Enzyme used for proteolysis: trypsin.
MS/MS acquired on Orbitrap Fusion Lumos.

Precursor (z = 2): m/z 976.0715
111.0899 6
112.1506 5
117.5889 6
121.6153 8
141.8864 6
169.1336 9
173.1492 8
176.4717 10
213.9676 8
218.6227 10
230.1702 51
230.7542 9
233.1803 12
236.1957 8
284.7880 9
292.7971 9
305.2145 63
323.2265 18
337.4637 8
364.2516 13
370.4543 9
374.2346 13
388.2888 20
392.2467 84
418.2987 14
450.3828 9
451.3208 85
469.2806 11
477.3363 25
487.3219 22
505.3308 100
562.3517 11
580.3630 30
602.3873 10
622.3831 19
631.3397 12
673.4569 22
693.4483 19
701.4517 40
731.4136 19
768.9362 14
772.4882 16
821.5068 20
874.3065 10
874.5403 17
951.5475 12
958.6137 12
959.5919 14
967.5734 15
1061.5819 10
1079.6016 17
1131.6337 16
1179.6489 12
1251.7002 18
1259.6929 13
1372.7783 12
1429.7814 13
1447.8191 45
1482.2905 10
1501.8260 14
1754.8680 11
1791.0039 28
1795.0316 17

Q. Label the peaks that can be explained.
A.
ion	m/z
whole tag	305.2145
a1	364.2516
b1	392.2467
y1	451.3208
a2	477.3363
b2-H2O	487.3219
b2	505.3308
y2-H2O	562.3517
y2	580.3630
b3	602.3873
a4	673.4569
y3	693.4483
b4	701.4517
b5	772.4882
y4	821.5068
y6-NH3	1061.5819
y7	1179.6489
y10-NH3	1429.7814

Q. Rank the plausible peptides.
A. (tmtpro)-SLPVATQEQLEK(tmtpro)
P(correct): 99%

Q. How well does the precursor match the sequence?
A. Against the calculated m/z of 976.0714, the error is +0.1 ppm.

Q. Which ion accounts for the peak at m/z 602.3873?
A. The signal at m/z 602.3873 is annotated b3: the first 3 residues (SLP), charge 1+.